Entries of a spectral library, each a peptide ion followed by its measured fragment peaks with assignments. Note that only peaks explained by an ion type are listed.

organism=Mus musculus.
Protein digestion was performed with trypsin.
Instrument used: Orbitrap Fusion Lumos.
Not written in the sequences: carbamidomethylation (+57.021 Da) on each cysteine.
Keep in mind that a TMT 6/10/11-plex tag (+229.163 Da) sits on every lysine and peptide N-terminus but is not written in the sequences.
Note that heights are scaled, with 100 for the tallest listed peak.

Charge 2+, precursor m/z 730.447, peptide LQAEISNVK
200.103 / 2 int. QA
230.170 / 100 intact tag
315.259 / 25 a1
329.146 / 3 int. QAE
343.254 / 38 b1
376.275 / 35 y1
443.318 / 7 a2
471.313 / 33 b2
475.344 / 13 y2
514.355 / 7 a3
542.349 / 18 b3
589.387 / 10 y3
643.397 / 12 a4
671.392 / 52 b4
676.418 / 26 y4
721.442 / 5 precursor-H2O++
721.934 / 11 precursor-NH3++
756.480 / 4 a5
772.476 / 2 y5-NH3
784.476 / 21 b5
789.503 / 19 y5
843.513 / 2 a6
853.497 / 3 b6-H2O
871.508 / 11 b6
900.532 / 2 y6-H2O
918.546 / 11 y6
957.556 / 3 a7
967.539 / 6 b7-H2O
985.551 / 21 b7
989.582 / 19 y7
1056.625 / 5 a8
1084.618 / 10 b8
1099.632 / 3 y8-H2O
1100.610 / 6 y8-NH3
1117.638 / 15 y8
Certainty: very high

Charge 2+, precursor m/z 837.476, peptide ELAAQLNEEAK
200.103 / 4 int. AQ
230.169 / 100 intact tag
271.138 / 5 int. AAQ
331.217 / 25 a1
359.212 / 58 b1
376.275 / 62 y1
444.301 / 17 a2
447.311 / 32 y2
472.296 / 42 b2
515.338 / 8 a3
543.332 / 41 b3
576.353 / 18 y3
614.369 / 34 b4
687.385 / 4 y4-H2O
705.395 / 10 y4
714.431 / 10 a5
742.428 / 49 b5
828.470 / 4 precursor-H2O++
828.963 / 16 precursor-NH3++
855.510 / 17 b6
932.522 / 26 y6
969.552 / 11 b7
1060.580 / 14 y7
1098.604 / 7 b8
1131.617 / 12 y8
1202.654 / 13 y9
1227.638 / 5 b9
1298.676 / 7 b10
1315.734 / 12 y10
Certainty: very high

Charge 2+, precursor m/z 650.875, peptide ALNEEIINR
102.055 / 7 immonium E
175.118 / 60 y1
230.170 / 97 intact tag
244.092 / 9 int. NE
272.135 / 34 y2-NH3
273.212 / 31 a1
289.161 / 9 y2
301.207 / 49 b1
386.296 / 8 a2
402.246 / 7 y3
414.290 / 17 b2
515.330 / 25 y4
528.334 / 24 b3
642.361 / 9 precursor-NH3++
644.371 / 21 y5
657.376 / 50 b4
758.426 / 13 a5
773.413 / 10 y6
786.418 / 100 b5
871.509 / 10 a6
887.457 / 20 y7
899.502 / 49 b6
1000.541 / 26 y8
1012.589 / 14 b7
Certainty: very high

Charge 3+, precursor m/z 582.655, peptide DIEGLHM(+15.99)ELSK
110.071 / 100 immonium H
111.073 / 7 immonium H iso1
230.170 / 50 intact tag
345.197 / 20 b1
376.275 / 39 y1
430.285 / 7 a2
458.281 / 10 b2
463.307 / 64 y2
559.328 / 6 a3
561.322 / 8 precursor-CH4SO+++
576.391 / 36 y3
587.323 / 26 b3
644.345 / 79 b4
687.423 / 10 y4-H2O
692.381 / 5 y10-H2O++
705.434 / 39 y4
729.434 / 42 a5
757.428 / 89 b5
788.471 / 50 y5-CH4SO
852.471 / 4 y5
866.494 / 17 a6
894.487 / 33 b6
925.529 / 13 y6-CH4SO
977.524 / 14 b7-CH4SO
1041.523 / 5 b7
1106.568 / 9 b8-CH4SO
1170.565 / 6 b8
Certainty: very high

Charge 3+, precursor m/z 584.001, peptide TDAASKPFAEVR
120.081 / 7 immonium F
158.092 / 12 y1-NH3
175.118 / 59 y1
230.170 / 100 intact tag
245.128 / 14 int. PF
257.160 / 10 y2-NH3
274.187 / 92 y2
300.156 / 8 int. AEV
316.164 / 9 int. PFA
446.244 / 35 b2
474.268 / 13 y4
516.807 / 51 b6++
517.281 / 17 b3
581.842 / 12 y8++
588.317 / 11 b4
638.868 / 22 b8++
652.879 / 52 y10++
674.387 / 20 b9++
710.393 / 13 y11++
718.387 / 39 y6
1476.809 / 94 b10
Certainty: very high